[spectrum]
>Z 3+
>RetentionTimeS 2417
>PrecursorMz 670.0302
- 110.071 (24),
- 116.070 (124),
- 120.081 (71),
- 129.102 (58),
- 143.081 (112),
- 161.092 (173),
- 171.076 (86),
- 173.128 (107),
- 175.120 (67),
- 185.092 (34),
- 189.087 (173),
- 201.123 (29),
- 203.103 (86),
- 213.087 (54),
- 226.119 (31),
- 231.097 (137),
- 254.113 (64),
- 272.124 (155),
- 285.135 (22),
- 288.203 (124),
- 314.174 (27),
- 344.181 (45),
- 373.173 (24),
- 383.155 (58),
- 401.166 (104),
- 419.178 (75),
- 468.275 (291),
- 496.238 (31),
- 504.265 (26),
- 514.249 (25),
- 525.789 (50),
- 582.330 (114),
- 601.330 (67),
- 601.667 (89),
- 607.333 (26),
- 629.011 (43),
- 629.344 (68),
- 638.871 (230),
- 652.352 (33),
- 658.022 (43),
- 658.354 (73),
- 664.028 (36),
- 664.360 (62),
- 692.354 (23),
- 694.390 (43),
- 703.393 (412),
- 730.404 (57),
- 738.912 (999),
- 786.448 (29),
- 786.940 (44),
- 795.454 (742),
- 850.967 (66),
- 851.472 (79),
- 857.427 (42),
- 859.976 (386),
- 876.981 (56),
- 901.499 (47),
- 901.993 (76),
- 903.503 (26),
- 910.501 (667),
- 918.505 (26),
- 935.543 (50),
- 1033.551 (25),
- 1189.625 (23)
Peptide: STTELAELIDSKFRELR 99%
Formula: C87H146N24O30
Calculated monoisotopic mass: 2007.0637 Da
Precursor mass error: +2.5 ppm
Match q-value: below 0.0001
From protein: 30S ribosomal protein S1 (Amuc_0247, B2UME1)
Location: 2-18
Measured neutral mass: 2007.069 Da
Ion assignments:
175.120: y1
288.203: y2
935.543: y7
468.275: y7²⁺
525.789: y8²⁺
582.330: y9²⁺
638.871: y10²⁺
703.393: y11²⁺
738.912: y12²⁺
795.454: y13²⁺
859.976: y14²⁺
910.501: y15²⁺
607.333: y15³⁺
189.087: b2
419.178: b4
1033.551: y8-NH3
694.390: y11-H2O²⁺
730.404: y12-NH3²⁺
786.448: y13-H2O²⁺
786.940: y13-NH3²⁺
850.967: y14-H2O²⁺
901.499: y15-H2O²⁺
901.993: y15-NH3²⁺
171.076: b2-H2O
272.124: b3-H2O
401.166: b4-H2O
514.249: b5-H2O
161.092: a2
664.028: precursor-H2O³⁺
664.360: precursor-NH3³⁺
185.092: internal TT-H2O
203.103: internal TT
213.087: internal TE-H2O
231.097: internal TE
314.174: internal ELA
344.181: internal TEL
120.081: imm F
851.472: y14-H2O²⁺ 13C

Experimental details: Species: Akkermansia muciniphila ATCC BAA-835. Sample conditions: strain: MucT (ATCC BAA-835); material: cells; medium: basal medium; treatment: vehicle control; time: 21 h. The protease used was trypsin. The measurements used Orbitrap Exploris 480 as the mass spectrometer and HCD for fragmentation.